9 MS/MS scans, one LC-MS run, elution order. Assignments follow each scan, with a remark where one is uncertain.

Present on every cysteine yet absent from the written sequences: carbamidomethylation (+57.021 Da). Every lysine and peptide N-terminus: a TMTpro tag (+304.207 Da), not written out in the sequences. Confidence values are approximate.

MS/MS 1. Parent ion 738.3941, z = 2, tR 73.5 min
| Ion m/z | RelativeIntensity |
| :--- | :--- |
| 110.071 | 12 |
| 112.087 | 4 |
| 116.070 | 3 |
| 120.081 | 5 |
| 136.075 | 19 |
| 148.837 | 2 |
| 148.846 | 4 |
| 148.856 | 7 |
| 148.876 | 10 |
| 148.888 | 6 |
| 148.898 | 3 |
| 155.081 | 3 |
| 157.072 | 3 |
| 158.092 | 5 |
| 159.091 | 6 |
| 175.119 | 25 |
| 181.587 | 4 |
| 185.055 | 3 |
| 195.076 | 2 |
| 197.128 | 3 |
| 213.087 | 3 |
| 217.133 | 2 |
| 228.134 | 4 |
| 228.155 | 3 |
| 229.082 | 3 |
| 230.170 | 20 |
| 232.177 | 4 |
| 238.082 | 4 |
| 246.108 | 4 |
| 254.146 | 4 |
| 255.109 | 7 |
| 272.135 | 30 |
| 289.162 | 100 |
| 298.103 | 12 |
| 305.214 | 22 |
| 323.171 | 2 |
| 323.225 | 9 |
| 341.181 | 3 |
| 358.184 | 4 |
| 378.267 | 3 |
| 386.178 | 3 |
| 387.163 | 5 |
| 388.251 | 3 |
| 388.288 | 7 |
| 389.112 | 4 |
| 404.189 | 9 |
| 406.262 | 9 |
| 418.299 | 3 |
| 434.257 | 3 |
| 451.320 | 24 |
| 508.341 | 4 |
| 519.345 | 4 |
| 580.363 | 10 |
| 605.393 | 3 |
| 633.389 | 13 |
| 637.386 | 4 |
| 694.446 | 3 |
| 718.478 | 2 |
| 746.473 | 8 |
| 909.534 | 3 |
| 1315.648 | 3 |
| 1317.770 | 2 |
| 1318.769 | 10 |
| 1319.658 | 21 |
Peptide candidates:
1. TINLYYN[Deamidated]NR | 99%
Fragment ions:
112.087,R-NH3 immonium
136.075,Y immonium
158.092,y1-NH3
175.119,y1
228.134,int. IN
272.135,y2-NH3
289.162,y2
305.214,whole tag
378.267,a1
386.178,y3-H2O
387.163,y3-NH3
404.189,y3
406.262,b1
519.345,b2
605.393,a3
633.389,b3
718.478,a4
746.473,b4
909.534,b5

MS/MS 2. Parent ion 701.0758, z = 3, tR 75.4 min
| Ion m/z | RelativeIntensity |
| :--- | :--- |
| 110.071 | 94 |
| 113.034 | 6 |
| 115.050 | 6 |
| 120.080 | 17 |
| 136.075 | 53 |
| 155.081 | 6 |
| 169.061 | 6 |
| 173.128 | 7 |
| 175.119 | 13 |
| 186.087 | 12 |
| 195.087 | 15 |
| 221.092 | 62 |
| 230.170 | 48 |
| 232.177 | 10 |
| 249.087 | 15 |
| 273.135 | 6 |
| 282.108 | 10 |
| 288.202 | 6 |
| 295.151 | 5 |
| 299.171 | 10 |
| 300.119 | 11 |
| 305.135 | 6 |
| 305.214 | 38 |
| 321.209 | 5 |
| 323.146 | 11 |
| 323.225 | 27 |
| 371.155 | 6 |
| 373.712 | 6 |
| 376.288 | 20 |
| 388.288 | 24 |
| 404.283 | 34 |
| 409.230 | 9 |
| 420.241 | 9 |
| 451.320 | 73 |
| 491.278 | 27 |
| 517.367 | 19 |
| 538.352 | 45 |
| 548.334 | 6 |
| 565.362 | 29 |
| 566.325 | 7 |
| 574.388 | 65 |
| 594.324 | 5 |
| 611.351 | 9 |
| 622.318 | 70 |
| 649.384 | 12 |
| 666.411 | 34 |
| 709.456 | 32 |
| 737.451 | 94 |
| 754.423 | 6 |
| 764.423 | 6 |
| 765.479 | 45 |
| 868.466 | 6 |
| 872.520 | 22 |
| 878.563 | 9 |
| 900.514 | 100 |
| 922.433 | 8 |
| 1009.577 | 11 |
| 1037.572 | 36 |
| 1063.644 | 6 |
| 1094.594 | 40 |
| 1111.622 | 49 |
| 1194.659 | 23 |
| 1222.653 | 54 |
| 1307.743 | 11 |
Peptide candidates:
1. VLGYYHGQIVQSK with an M+1 precursor | 99%
Fragment ions:
110.071,H immonium
136.075,Y immonium
186.087,int. GQ
195.087,int. HG
221.092,int. GY
299.171,int. GQI
305.214,whole tag
323.146,int. HGQ
376.288,a1
404.283,b1
451.320,y1
517.367,b2
538.352,y2
574.388,b3
649.384,y3-NH3
666.411,y3
709.456,a4
737.451,b4
765.479,y4
872.520,a5
878.563,y5
900.514,b5
1009.577,a6
1037.572,b6
1063.644,y7
1094.594,b7
1194.659,a8
1222.653,b8

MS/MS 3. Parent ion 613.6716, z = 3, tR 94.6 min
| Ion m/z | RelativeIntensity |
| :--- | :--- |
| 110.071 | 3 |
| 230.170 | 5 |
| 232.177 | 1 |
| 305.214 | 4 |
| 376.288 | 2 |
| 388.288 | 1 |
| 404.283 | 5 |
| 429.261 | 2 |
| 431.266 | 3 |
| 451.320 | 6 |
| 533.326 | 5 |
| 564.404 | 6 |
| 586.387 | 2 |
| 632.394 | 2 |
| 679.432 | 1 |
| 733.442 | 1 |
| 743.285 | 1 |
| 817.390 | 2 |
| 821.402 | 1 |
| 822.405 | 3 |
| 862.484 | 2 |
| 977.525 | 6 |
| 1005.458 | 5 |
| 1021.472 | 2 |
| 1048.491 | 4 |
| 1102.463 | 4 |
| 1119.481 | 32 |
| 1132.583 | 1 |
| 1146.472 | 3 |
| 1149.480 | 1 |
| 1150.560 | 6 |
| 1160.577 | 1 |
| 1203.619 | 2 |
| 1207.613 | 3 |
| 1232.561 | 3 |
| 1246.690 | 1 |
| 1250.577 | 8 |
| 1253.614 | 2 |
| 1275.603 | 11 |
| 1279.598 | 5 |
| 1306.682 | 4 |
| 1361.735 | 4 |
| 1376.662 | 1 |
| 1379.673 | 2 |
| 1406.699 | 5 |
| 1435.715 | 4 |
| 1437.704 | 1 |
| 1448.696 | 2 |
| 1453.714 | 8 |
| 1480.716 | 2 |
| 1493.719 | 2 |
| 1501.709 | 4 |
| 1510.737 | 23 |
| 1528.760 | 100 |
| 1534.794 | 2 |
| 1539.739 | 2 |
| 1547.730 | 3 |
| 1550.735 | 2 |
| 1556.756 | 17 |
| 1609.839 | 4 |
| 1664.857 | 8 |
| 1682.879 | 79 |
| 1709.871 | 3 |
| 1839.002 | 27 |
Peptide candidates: none found

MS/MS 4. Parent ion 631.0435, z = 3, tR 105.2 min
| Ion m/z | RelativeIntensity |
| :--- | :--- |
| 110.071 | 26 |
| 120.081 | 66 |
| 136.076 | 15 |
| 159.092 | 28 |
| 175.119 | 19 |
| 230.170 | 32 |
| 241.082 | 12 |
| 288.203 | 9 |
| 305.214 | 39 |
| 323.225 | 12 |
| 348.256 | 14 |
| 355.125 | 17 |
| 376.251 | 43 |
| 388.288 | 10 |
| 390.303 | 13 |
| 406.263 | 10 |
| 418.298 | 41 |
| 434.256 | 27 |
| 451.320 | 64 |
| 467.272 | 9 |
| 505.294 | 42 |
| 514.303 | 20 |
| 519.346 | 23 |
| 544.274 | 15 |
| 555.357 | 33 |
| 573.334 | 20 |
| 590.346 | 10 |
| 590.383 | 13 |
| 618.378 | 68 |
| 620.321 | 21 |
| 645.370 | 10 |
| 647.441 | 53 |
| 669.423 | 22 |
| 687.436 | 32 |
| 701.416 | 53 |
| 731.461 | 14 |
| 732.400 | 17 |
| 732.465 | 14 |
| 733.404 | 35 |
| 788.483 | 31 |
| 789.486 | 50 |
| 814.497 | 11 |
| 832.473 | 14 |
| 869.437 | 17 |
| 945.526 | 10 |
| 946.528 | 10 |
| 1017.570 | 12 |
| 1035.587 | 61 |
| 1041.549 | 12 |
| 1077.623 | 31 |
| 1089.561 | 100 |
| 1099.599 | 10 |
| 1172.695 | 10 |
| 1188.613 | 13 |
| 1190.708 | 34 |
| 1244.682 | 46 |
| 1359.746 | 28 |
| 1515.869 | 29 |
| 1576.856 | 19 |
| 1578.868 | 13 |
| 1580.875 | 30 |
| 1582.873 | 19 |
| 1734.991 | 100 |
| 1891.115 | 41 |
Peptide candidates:
1. APLDIPVPDPVK with a sodium ion in place of a proton (+21.982 Da) (unlocalised) | 40%
Fragment ions:
305.214,whole tag
348.256,a1
376.251,b1
451.320,y1
647.441,y3
701.416,b4
814.497,b5
1077.623,y7
1172.695,y8-H2O
1190.708,y8
1244.682,b9
1515.869,y11
1891.115,p

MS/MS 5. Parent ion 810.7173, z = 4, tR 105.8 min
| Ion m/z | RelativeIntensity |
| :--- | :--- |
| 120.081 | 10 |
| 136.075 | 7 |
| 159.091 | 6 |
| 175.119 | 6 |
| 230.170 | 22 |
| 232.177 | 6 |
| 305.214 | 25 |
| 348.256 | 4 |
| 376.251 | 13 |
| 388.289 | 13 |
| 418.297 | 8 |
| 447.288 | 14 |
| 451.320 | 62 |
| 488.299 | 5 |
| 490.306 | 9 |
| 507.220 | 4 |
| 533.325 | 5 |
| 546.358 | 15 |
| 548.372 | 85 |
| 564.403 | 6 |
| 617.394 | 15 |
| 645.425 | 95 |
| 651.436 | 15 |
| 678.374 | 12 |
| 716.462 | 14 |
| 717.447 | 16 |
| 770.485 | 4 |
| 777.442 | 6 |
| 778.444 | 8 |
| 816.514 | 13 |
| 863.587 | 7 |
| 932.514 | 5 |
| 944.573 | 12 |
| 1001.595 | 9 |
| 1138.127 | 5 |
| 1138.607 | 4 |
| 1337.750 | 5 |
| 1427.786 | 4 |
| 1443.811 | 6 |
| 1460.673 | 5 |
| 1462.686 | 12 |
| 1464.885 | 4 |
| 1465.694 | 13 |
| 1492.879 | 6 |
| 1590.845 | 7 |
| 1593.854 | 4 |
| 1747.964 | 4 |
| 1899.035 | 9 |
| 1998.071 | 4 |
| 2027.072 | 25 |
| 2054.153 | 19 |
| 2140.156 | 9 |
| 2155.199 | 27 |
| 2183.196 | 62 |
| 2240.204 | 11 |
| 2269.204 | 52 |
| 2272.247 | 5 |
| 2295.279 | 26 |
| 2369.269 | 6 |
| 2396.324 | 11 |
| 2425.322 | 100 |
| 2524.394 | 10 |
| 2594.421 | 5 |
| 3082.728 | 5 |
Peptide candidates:
1. AAVAWEAGKPLSIEEIEVAPPK + a sodium ion in place of a proton (+21.982 Da) (site open) | 90%
Fragment ions:
159.091,W immonium
305.214,whole tag
348.256,a1
376.251,b1
447.288,b2
451.320,y1
546.358,b3
548.372,y2
617.394,b4
645.425,y3
716.462,y4
932.514,b6
944.573,y6
1464.885,a9
1492.879,b9
1747.964,y13
2054.153,b14
2155.199,a15
2183.196,b15
2425.322,b17
2524.394,b18

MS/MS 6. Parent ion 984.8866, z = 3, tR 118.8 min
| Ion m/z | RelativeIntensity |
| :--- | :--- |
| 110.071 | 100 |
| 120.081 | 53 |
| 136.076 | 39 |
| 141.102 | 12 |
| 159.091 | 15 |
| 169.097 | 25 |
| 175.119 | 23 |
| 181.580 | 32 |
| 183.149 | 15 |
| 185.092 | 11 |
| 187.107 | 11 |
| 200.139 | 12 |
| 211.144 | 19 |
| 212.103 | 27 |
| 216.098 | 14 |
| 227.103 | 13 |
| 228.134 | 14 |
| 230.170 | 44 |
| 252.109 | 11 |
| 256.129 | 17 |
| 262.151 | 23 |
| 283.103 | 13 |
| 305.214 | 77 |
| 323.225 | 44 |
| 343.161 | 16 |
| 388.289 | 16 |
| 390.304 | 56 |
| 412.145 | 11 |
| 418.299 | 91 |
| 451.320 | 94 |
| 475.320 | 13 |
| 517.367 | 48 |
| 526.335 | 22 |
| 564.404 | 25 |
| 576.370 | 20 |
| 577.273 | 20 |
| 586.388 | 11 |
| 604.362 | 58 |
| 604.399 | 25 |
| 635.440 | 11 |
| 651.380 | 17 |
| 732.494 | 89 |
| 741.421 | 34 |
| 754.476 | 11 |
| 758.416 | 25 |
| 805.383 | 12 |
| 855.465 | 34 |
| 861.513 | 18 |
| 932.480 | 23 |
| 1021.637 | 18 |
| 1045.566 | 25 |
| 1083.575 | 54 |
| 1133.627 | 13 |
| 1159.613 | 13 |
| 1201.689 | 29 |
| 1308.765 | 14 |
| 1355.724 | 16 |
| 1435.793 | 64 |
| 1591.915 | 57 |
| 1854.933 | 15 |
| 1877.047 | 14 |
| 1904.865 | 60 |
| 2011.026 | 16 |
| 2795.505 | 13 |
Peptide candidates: no confident match

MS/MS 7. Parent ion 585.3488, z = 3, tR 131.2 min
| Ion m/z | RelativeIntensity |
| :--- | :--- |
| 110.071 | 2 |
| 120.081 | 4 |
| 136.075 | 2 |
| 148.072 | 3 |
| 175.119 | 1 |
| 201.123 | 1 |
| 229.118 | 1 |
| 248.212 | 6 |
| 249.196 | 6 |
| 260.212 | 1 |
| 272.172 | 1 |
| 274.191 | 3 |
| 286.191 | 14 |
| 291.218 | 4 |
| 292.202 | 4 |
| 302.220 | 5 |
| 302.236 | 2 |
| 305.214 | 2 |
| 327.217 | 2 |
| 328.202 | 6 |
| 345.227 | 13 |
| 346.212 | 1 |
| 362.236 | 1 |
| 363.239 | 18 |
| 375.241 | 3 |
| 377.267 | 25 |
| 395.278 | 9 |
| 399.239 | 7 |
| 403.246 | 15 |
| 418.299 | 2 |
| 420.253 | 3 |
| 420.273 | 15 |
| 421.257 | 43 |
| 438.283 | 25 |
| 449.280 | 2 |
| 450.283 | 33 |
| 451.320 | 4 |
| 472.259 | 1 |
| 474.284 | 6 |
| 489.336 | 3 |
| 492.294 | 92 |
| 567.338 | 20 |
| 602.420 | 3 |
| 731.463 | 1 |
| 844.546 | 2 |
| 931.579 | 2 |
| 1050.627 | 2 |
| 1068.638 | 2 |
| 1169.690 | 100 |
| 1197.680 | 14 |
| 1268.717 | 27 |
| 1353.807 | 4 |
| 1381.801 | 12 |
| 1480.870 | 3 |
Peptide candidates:
1. LIEALSHEAIVLAA | 80%
Fragment ions:
110.071,H immonium
305.214,whole tag
418.299,b1
731.463,b4
844.546,b5
931.579,b6
1050.627,b7-H2O
1068.638,b7
1169.690,a8
1197.680,b8
1268.717,b9
1353.807,a10
1381.801,b10
1480.870,b11

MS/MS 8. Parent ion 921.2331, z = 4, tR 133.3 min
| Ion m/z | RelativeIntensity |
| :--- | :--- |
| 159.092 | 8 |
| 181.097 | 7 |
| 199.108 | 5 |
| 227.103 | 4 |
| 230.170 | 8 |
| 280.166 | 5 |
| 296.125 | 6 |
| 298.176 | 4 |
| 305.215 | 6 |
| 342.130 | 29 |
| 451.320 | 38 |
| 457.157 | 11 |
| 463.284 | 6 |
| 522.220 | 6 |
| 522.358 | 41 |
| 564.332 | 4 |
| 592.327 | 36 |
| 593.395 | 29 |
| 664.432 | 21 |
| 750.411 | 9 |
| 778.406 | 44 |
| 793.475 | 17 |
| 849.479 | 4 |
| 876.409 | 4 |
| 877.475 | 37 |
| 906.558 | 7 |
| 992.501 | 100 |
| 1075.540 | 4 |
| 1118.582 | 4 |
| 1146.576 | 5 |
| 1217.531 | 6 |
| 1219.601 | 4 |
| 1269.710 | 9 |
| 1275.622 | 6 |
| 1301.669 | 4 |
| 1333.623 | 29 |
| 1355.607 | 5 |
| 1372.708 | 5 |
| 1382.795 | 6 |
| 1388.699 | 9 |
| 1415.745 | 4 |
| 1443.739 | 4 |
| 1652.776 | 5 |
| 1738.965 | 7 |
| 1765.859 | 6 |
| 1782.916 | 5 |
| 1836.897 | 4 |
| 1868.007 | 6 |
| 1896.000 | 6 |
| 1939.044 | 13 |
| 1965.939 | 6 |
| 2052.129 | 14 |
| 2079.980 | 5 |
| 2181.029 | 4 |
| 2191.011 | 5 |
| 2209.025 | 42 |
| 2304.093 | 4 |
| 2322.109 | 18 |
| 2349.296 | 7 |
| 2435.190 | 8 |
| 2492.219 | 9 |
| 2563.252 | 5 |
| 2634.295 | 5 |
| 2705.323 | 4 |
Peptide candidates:
1. GTEWVDPEDPTVIAENELLGAAAAIEAAAK and a sodium ion in place of a proton (+21.982 Da), position not fixed by the fragments | 90%
Fragment ions:
159.092,W immonium
181.097,int. PT-H2O
199.108,int. PT
227.103,int. PE
280.166,int. PTV-H2O
298.176,int. PTV
305.215,whole tag
342.130,int. DPE
451.320,y1
457.157,int. DPED
463.284,b2
522.358,y2
564.332,a3
592.327,b3
593.395,y3
664.432,y4
750.411,a4
778.406,b4
793.475,y5
849.479,a5
877.475,b5
906.558,y6
992.501,b6
1333.623,b9
1868.007,y16
1939.044,y17
1965.939,b15
2052.129,y18
2079.980,b16
2181.029,a17
2191.011,b17-H2O
2209.025,b17
2304.093,b18-H2O
2322.109,b18
2349.296,y21
2435.190,b19
2492.219,b20
2563.252,b21
2634.295,b22
2705.323,b23

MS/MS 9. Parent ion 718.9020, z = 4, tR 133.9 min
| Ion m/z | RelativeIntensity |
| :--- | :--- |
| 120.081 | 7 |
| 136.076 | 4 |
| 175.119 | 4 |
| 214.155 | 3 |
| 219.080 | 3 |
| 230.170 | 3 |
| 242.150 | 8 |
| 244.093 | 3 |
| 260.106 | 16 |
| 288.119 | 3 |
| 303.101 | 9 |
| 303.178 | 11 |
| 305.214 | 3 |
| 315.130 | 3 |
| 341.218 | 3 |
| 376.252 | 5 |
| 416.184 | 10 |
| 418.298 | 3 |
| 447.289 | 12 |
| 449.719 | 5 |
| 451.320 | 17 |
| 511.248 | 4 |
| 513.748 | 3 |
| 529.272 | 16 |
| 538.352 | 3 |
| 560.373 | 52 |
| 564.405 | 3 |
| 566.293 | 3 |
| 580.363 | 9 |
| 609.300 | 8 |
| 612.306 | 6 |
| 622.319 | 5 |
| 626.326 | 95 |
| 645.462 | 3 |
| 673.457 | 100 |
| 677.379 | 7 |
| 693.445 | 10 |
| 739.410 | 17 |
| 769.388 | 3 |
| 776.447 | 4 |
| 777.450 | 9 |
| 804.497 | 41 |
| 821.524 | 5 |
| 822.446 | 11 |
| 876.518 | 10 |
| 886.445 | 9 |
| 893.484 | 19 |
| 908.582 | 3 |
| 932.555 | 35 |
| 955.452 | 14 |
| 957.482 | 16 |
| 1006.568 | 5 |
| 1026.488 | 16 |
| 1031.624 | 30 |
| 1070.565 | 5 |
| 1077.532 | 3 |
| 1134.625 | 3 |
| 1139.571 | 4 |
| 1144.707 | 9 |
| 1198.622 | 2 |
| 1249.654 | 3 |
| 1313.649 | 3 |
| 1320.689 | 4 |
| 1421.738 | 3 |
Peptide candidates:
1. AALIMQVLQLTADQIAM[Oxidation]LPPEQR with an M+2 precursor | 99%
Fragment ions:
175.119,y1
214.155,int. LQ-CO
219.080,int. AM[Oxidation]
242.150,int. LQ
244.093,int. DQ
260.106,int. MQ
288.119,int. TAD
303.178,y2
305.214,whole tag
315.130,int. ADQ
341.218,int. QVL
376.252,b1
447.289,b2
529.272,y4
560.373,b3
609.300,y5-NH3
626.326,y5
645.462,a4
673.457,b4
739.410,y6
804.497,b5
822.446,y7-CH4SO
886.445,y7
893.484,y8-CH4SO
932.555,b6
957.482,y8
1006.568,y9-CH4SO
1031.624,b7
1070.565,y9
1134.625,y10-CH4SO
1144.707,b8
1198.622,y10
1249.654,y11-CH4SO
1313.649,y11
1320.689,y12-CH4SO
1421.738,y13-CH4SO

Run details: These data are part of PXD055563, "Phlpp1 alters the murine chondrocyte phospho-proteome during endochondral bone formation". Taxon: Mus musculus. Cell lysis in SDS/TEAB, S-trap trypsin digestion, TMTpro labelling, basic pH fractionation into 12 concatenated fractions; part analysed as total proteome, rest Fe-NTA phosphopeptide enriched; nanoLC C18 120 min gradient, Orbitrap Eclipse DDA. Sample details: material: chondrocytes; extract: total protein (unenriched); fraction: 07. Digestion of the proteins employed trypsin.